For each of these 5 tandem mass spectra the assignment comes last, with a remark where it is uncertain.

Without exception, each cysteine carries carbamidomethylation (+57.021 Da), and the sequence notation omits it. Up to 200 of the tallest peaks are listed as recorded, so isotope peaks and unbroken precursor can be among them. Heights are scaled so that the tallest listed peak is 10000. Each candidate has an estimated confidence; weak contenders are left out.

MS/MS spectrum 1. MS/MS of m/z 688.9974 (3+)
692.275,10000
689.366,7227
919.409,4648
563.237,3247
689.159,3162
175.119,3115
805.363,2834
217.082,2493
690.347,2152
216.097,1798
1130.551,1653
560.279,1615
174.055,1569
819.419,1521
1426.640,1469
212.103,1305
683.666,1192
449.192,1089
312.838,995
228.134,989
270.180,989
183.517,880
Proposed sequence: IGVSM[Oxidation]GSGIGGLTNIENNCR
ID confidence: 90%
Formula: C82H141N27O31S2; Protein match: Uncharacterized protein (ALP65_100302, A0A3M5DUP0); Observed mass: 2063.970 Da
Ion assignments:
y_1 175.119
y_3 449.192
y_4 563.237
y_5 692.275
y_6 805.363
y_7 919.409
b_3 270.180
int TN 216.097
int NI 228.134

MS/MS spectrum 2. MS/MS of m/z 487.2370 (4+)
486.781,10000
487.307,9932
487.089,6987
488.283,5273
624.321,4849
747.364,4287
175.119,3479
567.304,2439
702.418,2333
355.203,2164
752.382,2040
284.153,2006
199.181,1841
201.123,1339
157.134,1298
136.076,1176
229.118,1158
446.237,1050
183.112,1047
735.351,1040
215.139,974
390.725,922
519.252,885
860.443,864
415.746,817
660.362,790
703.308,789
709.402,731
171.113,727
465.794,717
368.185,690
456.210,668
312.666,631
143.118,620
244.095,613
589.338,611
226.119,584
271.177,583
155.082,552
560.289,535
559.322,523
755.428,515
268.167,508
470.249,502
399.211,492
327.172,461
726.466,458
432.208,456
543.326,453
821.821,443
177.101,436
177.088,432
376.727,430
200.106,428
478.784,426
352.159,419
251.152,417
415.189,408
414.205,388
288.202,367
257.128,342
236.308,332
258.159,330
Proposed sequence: LDGFGAHEPQAAQGPASHR
ID confidence: 90%
Formula: C83H124N28O27; Observed mass: 1944.919 Da
Ion assignments:
y_1 175.119
y_3 399.211
y_3++ 200.106
y_4 470.249
y_5 567.304
y_5++ 284.153
y_6 624.321
y_6++ 312.666
y_7 752.382
y_11++ 560.289
b_2 229.118
y_7-NH3 735.351
y_7-NH3++ 368.185
a_2 201.123
int GPA 226.119

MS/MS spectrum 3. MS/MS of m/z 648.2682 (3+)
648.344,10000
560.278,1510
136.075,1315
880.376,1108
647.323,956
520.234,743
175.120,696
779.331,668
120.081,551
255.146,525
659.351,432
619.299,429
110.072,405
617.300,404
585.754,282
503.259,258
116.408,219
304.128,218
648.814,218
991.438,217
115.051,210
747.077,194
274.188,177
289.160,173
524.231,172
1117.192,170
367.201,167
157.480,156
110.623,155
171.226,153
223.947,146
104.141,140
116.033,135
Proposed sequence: GGGGGGGGGGGGGGPGGGGGGGAGCAGGR
ID confidence: 60%
Observed mass: 1941.783 Da
Ion assignments:
y_1 175.120
y_3 289.160
y_5 520.234
y_14++ 524.231
b_2 115.051

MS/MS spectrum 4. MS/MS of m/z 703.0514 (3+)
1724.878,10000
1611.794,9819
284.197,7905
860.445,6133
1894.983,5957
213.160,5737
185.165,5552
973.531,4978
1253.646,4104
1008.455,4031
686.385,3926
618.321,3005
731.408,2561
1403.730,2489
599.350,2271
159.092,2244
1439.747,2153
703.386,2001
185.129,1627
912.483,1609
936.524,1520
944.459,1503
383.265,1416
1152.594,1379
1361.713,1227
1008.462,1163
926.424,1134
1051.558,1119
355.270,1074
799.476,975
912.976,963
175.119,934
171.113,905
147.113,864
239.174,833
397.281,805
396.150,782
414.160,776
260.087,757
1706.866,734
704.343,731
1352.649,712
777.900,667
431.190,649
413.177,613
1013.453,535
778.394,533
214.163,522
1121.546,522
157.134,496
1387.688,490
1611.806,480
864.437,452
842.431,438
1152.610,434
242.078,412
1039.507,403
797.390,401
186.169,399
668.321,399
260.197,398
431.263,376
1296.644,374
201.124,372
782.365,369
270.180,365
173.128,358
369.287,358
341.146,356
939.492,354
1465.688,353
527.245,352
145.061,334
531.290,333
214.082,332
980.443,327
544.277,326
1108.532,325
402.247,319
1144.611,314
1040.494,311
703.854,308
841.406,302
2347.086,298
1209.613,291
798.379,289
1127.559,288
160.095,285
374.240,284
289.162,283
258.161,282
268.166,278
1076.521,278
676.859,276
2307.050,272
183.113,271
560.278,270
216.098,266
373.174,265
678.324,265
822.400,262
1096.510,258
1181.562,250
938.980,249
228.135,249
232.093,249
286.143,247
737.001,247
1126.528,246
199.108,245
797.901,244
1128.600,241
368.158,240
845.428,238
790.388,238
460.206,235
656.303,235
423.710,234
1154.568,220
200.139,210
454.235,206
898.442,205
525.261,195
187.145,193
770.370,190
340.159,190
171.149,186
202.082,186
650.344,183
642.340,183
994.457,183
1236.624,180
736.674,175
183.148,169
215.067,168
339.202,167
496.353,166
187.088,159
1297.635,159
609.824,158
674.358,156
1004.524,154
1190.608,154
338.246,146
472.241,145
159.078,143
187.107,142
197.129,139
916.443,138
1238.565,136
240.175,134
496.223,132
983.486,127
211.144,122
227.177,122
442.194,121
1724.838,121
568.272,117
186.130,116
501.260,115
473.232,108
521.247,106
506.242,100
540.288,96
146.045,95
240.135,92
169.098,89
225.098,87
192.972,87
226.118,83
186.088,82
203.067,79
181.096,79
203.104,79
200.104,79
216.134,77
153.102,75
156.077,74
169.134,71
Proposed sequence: VLAVLGDSVTTDHISPAGNIK
ID confidence: 99%
Formula: C92H155N25O31; Protein match: Aconitate hydratase A (acnA, Q9I3F5); Observed mass: 2106.132 Da
Ion assignments:
y_1 147.113
y_2 260.197
y_3 374.240
y_4 431.263
y_4++ 216.134
y_6 599.350
y_7 686.385
y_9 936.524
y_10 1051.558
y_11 1152.594
y_12 1253.646
y_13++ 676.859
y_14 1439.747
y_16 1611.794
y_17 1724.878
y_18++ 912.483
y_19 1894.983
b_2 213.160
b_3 284.197
b_4 383.265
b_5 496.353
y_12-NH3 1236.624
y_12-H2O++ 618.321
y_16-H2O++ 797.390
y_17-H2O 1706.866
a_2 185.165
a_4 355.270
int LA-CO 157.134
int PA 169.098
int AV 171.113
int VT-CO 173.128
int VT-H2O 183.113
int LA 185.129
int SV 187.107
int NI-CO 200.139
int VT 201.124
int DS 203.067
int TT 203.104
int PAG 226.118
int NI 228.135
int GDS-H2O 242.078
int GDS 260.087
int VLG 270.180
int PAGN 340.159
int LGDS 373.174
int LAVL 397.281
int LA iso1 186.130
a_2 iso1 186.169
b_2 iso1 214.163

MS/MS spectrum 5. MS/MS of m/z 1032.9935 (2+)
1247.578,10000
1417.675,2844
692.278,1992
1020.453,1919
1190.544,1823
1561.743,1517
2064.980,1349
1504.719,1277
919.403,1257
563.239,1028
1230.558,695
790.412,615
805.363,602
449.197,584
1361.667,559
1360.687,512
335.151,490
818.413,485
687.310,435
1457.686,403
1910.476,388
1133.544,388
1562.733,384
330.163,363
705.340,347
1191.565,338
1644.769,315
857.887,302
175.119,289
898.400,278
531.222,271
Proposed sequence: IGVSM[Oxidation]GSGIGGLTNIENNCR
ID confidence: 99%
Formula: C82H141N27O31S2; Protein match: Uncharacterized protein (ALP65_100302, A0A3M5DUP0); Observed mass: 2063.972 Da
Ion assignments:
y_1 175.119
y_2 335.151
y_3 449.197
y_4 563.239
y_5 692.278
y_6 805.363
y_7 919.403
y_8 1020.453
y_9 1133.544
y_10 1190.544
y_11 1247.578
y_12 1360.687
y_13 1417.675
y_14 1504.719
y_15 1561.743
y_17++ 898.400
b_9 818.413
y_11-NH3 1230.558
y_16-CH4SO 1644.769
b_8-H2O 687.310
a_9 790.412
prec 2064.980
y_15 iso1 1562.733

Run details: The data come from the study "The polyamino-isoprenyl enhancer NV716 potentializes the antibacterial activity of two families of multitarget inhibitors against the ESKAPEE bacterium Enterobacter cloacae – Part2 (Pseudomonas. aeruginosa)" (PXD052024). Sample organism: Pseudomonas aeruginosa BWHPSA046. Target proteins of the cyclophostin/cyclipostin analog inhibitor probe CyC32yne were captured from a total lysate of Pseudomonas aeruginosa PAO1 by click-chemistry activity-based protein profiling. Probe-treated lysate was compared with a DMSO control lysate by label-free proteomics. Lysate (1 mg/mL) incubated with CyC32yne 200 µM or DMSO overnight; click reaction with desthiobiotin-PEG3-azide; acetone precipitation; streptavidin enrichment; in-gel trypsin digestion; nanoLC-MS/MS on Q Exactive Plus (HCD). Peptides were generated by digestion with trypsin. The data come from Q Exactive Plus. Fragments with a clear isotope pattern were recalculated as singly charged ions.